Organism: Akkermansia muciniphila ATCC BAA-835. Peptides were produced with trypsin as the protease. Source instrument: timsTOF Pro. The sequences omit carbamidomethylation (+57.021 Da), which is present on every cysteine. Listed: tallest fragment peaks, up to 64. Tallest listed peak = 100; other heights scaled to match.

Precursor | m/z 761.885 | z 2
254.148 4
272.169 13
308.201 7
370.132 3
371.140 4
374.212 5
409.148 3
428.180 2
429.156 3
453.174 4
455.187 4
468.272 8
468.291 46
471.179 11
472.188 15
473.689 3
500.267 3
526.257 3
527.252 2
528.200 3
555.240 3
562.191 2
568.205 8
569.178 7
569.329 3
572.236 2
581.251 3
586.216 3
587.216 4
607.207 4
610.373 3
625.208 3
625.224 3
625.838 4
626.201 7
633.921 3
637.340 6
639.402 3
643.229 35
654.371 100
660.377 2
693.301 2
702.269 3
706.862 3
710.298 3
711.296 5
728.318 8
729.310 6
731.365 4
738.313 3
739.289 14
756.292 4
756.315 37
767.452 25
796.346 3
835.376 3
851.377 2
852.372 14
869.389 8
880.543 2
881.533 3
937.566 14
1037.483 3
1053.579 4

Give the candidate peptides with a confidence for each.
1) (pyro)-QSGNTDGLIWPVPR: confident, 99%

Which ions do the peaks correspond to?
272.17  y2
370.13  b4
453.17  b5-H2O
468.29  y4
471.18  b5
568.21  b6-H2O
569.18  b6-NH3
586.22  b6
625.22  b7-H2O
625.84  y11-NH3(2+)
626.20  b7-NH3
637.34  y5-NH3
643.23  b7
654.37  y5
728.32  a8
738.31  b8-H2O
739.29  b8-NH3
756.32  b8
767.45  y6
851.38  b9-H2O
852.37  b9-NH3
869.39  b9
880.54  y7
937.57  y8
1037.48  b10-H2O

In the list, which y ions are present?
y2, y4, y5, y6, y7 and y8.

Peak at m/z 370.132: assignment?
That's b4 at m/z 370.132, in other words the first 4 residues (QSGN), charge 1+.

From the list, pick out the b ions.
b4, b5, b6, b7, b8 and b9.